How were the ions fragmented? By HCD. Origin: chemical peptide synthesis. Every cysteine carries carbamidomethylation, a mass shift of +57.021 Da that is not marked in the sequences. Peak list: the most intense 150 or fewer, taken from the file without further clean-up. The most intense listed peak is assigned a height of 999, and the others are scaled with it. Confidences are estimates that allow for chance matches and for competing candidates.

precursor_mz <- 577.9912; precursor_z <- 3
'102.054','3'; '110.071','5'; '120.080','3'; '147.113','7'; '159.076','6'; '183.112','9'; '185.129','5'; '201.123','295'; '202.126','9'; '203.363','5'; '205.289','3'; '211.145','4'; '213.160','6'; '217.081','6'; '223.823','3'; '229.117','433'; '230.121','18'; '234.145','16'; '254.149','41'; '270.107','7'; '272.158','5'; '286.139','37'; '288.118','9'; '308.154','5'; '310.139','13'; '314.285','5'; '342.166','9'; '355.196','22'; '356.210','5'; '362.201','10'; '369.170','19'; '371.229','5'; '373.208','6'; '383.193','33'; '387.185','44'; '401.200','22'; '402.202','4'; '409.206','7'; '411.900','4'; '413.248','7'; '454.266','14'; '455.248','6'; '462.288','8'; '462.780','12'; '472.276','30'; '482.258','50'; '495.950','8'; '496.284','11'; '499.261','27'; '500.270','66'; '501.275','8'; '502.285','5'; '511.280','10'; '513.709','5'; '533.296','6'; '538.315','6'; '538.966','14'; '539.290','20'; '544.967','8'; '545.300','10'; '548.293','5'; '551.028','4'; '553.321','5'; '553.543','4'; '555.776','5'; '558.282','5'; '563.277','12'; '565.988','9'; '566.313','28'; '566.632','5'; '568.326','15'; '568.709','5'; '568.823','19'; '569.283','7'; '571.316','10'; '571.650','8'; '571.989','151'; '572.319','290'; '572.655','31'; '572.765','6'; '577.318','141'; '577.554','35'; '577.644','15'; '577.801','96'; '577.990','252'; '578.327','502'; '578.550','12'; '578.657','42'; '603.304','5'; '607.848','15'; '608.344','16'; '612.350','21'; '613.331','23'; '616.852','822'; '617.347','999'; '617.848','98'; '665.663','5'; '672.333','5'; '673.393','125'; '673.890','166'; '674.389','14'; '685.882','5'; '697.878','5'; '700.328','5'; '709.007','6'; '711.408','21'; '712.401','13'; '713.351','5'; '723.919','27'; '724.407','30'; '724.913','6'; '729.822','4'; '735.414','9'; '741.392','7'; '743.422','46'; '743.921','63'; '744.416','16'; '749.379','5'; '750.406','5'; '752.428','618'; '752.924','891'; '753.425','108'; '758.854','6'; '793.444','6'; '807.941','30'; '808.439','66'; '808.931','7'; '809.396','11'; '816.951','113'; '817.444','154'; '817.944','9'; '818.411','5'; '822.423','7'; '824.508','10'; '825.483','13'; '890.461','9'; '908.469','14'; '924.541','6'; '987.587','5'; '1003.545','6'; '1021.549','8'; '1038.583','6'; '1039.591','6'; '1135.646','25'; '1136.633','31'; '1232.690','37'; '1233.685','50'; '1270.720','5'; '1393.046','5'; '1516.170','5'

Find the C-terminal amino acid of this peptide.
That is lysine (K).

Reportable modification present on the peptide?
Negative.

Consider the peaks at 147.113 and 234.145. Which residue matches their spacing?
Observed difference: 87.032. Matching residue: serine (S). Residue mass: 87.032.

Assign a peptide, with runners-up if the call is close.
* VEGTLPPDVLVIHQSK - 99%

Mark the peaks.
147.11 is y1 | 234.15 is y2 | 362.20 is y3 | 499.26 is y4 | 612.35 is y5 | 711.41 is y6 | 356.21 is y6++ | 824.51 is y7 | 462.29 is y8++ | 1038.58 is y9 | 1135.65 is y10 | 568.33 is y10++ | 1232.69 is y11 | 616.85 is y11++ | 673.39 is y12++ | 723.92 is y13++ | 752.43 is y14++ | 816.95 is y15++ | 544.97 is y15+++ | 229.12 is b2 | 286.14 is b3 | 387.19 is b4 | 500.27 is b5 | 809.40 is b8 | 908.47 is b9 | 1021.55 is b10 | 685.88 is b13++ | 511.28 is y9-NH3++ | 607.85 is y11-H2O++ | 608.34 is y11-NH3++ | 743.42 is y14-H2O++ | 743.92 is y14-NH3++ | 807.94 is y15-H2O++ | 808.44 is y15-NH3++ | 369.17 is b4-H2O | 482.26 is b5-H2O | 890.46 is b9-H2O | 1003.55 is b10-H2O | 741.39 is b14-NH3++ | 201.12 is a2 | 472.28 is a5 | 571.99 is precursor-H2O+++ | 572.32 is precursor-NH3+++ | 577.99 is precursor+++ | 159.08 is internal GT | 211.15 is internal LP | 213.16 is internal VL | 254.15 is internal GTL-H2O | 270.11 is internal EGT-H2O | 272.16 is internal GTL | 288.12 is internal EGT | 310.14 is internal PPD | 401.20 is internal EGTL | 409.21 is internal PPDV | 102.05 is immonium E | 110.07 is immonium H | 202.13 is a2 13C | 230.12 is b2 13C | 402.20 is internal EGTL 13C | 501.28 is b5 13C | 545.30 is y15+++ 13C | 568.82 is y10++ 13C | 572.66 is precursor-NH3+++ 13C | 578.33 is precursor+++ 13C | 578.66 is precursor+++ 13C2 | 673.89 is y12++ 13C | 674.39 is y12++ 13C2 | 744.42 is y14-NH3++ 13C | 752.92 is y14++ 13C | 753.43 is y14++ 13C2 | 1039.59 is y9 13C | 1233.69 is y11 13C